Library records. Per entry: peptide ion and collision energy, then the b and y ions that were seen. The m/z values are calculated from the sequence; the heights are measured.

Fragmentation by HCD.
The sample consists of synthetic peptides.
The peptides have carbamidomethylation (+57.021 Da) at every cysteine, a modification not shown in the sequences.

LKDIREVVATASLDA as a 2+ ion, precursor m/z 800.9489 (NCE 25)
205.082 <150> (y2) / 242.186 <60> (b2) / 318.166 <100> (y3) / 357.213 <70> (b3) / 405.198 <110> (y4)
476.235 <90> (y5) / 477.293 <20> (b8^2) / 512.811 <60> (b9^2) / 563.335 <170> (b10^2) / 577.283 <100> (y6)
598.854 <320> (b11^2) / 626.398 <20> (b5) / 642.370 <659> (b12^2) / 648.320 <90> (y7) / 698.912 <380> (b13^2)
744.407 <20> (y14^2) / 755.441 <20> (b6) / 756.425 <999> (b14^2) / 854.509 <100> (b7) / 953.578 <270> (b8)
1024.615 <200> (b9) / 1125.663 <120> (b10) / 1131.600 <10> (y11) / 1196.700 <170> (b11) / 1244.684 <40> (y12)
1283.732 <100> (b12) / 1359.711 <40> (y13) / 1396.816 <20> (b13)

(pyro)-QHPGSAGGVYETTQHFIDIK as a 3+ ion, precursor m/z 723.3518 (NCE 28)
147.113 <260> (y1) / 249.098 <999> (b2) / 260.197 <909> (y2) / 346.151 <30> (b3) / 375.224 <120> (y3)
386.721 <40> (y6^2) / 403.172 <50> (b4) / 450.751 <10> (y7^2) / 488.308 <60> (y4) / 490.204 <50> (b5)
501.274 <30> (y8^2) / 533.733 <10> (b11^2) / 551.798 <80> (y9^2) / 561.242 <60> (b6) / 616.320 <40> (y10^2)
618.263 <30> (b7) / 635.376 <90> (y5) / 675.284 <90> (b8) / 697.851 <60> (y11^2) / 747.385 <20> (y12^2)
767.339 <110> (b15^2) / 772.435 <150> (y6) / 774.353 <240> (b9) / 804.407 <110> (y14^2) / 839.925 <70> (y15^2)
840.874 <100> (b16^2) / 883.441 <90> (y16^2) / 897.416 <50> (b17^2) / 900.494 <50> (y7) / 911.952 <80> (y17^2)
937.416 <100> (b10) / 954.929 <639> (b18^2) / 960.479 <759> (y18^2) / 1001.541 <70> (y8) / 1011.471 <30> (b19^2)
1066.459 <80> (b11) / 1102.589 <90> (y9) / 1167.506 <10> (b12) / 1231.632 <50> (y10) / 1394.695 <60> (y11)
1396.613 <40> (b14)

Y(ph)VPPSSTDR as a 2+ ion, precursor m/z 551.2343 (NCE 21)
343.105 <50> (b2) / 380.185 <999> (y7^2) / 662.310 <30> (y6) / 759.363 <110> (y7)

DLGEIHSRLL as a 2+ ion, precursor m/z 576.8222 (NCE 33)
132.102 <91> (y1) / 229.118 <618> (b2) / 245.186 <73> (y2) / 286.140 <363> (b3) / 313.193 <345> (y5^2)
369.735 <291> (y6^2) / 401.287 <109> (y3) / 415.182 <400> (b4) / 434.256 <73> (y7^2) / 454.733 <272> (b8^2)
462.767 <799> (y8^2) / 488.319 <599> (y4) / 511.275 <127> (b9^2) / 519.309 <309> (y9^2) / 528.266 <54> (b5)
625.378 <999> (y5) / 665.325 <54> (b6) / 738.462 <454> (y6) / 867.505 <91> (y7) / 924.526 <581> (y8)

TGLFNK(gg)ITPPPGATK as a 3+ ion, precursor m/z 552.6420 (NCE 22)
159.076 <30> (b2) / 272.160 <80> (b3) / 285.666 <10> (y6^2) / 334.192 <410> (y7^2) / 384.716 <130> (y8^2)
388.208 <50> (b6^2) / 419.229 <30> (b4) / 444.751 <90> (b7^2) / 473.272 <30> (y5) / 495.274 <340> (b8^2)
533.272 <70> (b5) / 543.801 <60> (b9^2) / 562.327 <20> (y10^2) / 570.325 <160> (y6) / 619.349 <30> (y11^2)
667.377 <999> (y7) / 692.883 <70> (y12^2) / 749.425 <30> (y13^2) / 768.425 <340> (y8) / 775.410 <110> (b6)
777.936 <30> (y14^2) / 881.509 <20> (y9) / 888.494 <110> (b7) / 989.541 <140> (b8)

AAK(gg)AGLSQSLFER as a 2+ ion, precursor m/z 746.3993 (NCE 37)
143.081 <20> (b2) / 175.119 <210> (y1) / 304.162 <50> (y2) / 385.219 <470> (b3) / 451.230 <100> (y3)
456.257 <90> (b4) / 513.278 <20> (b5) / 564.314 <60> (y4) / 626.362 <20> (b6) / 651.346 <140> (y5)
675.362 <10> (y11^2) / 779.405 <110> (y6) / 866.437 <450> (y7) / 979.521 <160> (y8) / 1036.542 <919> (y9)
1107.579 <999> (y10) / 1349.717 <30> (y11)

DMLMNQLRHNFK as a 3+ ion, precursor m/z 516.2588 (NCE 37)
147.113 <400> (y1) / 247.075 <749> (b2) / 294.181 <340> (y2) / 360.159 <70> (b3) / 407.738 <30> (y6^2)
408.224 <220> (y3) / 471.767 <110> (y7^2) / 528.789 <450> (y8^2) / 545.283 <160> (y4) / 594.309 <999> (y9^2)
650.851 <709> (y10^2) / 701.384 <200> (y5) / 716.371 <30> (y11^2) / 814.468 <240> (y6) / 942.527 <150> (y7)
1056.570 <320> (y8) / 1187.610 <60> (y9)

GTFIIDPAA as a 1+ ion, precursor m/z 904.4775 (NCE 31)
161.092 <32> (y2) / 258.145 <999> (y3) / 306.145 <714> (b3) / 373.172 <285> (y4) / 419.229 <809> (b4)
532.313 <79> (b5) / 647.340 <32> (b6)

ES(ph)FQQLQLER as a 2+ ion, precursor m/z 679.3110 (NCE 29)
175.119 <250> (y1) / 297.048 <40> (b2) / 304.162 <370> (y2) / 417.246 <619> (y3) / 457.756 <70> (y7^2)
545.304 <959> (y4) / 658.388 <919> (y5) / 786.447 <999> (y6) / 914.505 <310> (y7) / 1061.574 <70> (y8)